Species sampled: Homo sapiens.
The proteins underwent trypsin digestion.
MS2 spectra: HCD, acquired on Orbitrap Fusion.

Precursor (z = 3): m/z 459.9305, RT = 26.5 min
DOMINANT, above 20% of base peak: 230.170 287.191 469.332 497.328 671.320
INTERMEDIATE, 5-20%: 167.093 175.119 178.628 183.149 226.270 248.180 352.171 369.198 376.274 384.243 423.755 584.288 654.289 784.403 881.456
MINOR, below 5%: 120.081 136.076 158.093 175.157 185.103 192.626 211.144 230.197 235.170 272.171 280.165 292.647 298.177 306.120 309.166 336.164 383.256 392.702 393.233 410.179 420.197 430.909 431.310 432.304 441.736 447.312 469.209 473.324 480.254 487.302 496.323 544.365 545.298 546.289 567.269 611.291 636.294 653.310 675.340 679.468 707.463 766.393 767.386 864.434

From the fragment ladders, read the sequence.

Taking the precursor at m/z 459.9305 with its charge of 3+, we get a neutral mass of 1376.770 Da.

y ions, from the C-terminus, starting at water plus a proton (19.018):
y1 175.119: +156.101 = R
y2 369.198: +194.079 = H(+57.02)
y4 584.288: +215.090 = a gap that could be N + T, or Q + S
y5 671.320: +87.032 = S
y6 784.403: +113.083 = L/I
y7 881.456: +97.053 = P
The last y ion falls 496.32 short of MH+, which corresponds to an unread stretch

b ladder, starting at 1.007 for a proton, read from the N-terminus:
b1 287.191: +286.184 = G with the terminal +229.16
b2 384.243: +97.052 = P
b3 497.328: +113.085 = L/I
b5 707.463: +210.135 = a gap that could be L/I + P

Sequence with mass gaps: [TMT6plex]-GPLPLS[215.090]H[Carbamidomethyl]R. L = Leu or Ile.

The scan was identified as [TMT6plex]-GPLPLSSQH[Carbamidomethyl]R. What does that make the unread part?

215.090: SQ, 215.091 by calculation
The whole peptide comes to 1376.773 Da, against 1376.770 measured.

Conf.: high, 90%
Marked peaks: y1 175.119, y2 369.198, y2^2 185.103, y4 584.288, y4^2 292.647, y5 671.320, y5^2 336.164, y6 784.403, y6^2 392.702, y7 881.456, b1 287.191, b2 384.243, b3 497.328, b5 707.463, y1-NH3 158.093, y2-NH3 352.171, y5-H2O 653.310, y5-NH3 654.289, y6-H2O 766.393, y7-NH3 864.434, a3 469.332, a5 679.468, int(PL-CO) 183.149, int(PL) 211.144, int(PLS-H2O) 280.165, int(PLS) 298.177, int(SQH[Carbamidomethyl]) 410.179, intact tag 230.170